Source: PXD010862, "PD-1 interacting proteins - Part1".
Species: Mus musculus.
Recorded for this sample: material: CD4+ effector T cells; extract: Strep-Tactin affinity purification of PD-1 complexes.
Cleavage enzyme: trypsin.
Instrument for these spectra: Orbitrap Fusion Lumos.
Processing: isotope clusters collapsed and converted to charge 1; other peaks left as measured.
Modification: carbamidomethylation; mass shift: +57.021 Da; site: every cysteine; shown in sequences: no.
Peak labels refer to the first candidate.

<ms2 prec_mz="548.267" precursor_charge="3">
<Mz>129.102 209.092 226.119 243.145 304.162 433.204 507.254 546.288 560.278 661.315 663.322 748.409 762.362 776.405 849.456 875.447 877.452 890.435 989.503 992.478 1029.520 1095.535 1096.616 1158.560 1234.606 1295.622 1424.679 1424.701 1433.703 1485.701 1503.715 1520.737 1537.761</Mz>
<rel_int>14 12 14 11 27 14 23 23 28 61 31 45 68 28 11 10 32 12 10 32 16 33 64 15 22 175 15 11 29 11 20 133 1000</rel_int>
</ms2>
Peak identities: b7 at 762.362 | b8 +L at 875.447 | y1-H2O at 129.102
Peptide matches:
* T[Formyl]IAVDFSLDDIYDK - less likely
* TIAVDFS[Formyl]LDDIYDK - less likely
* [Formyl]-TIAVDFSLDDIYDK - less likely
Same sequence; the site is what is uncertain.
Measured neutral mass: 1641.779 Da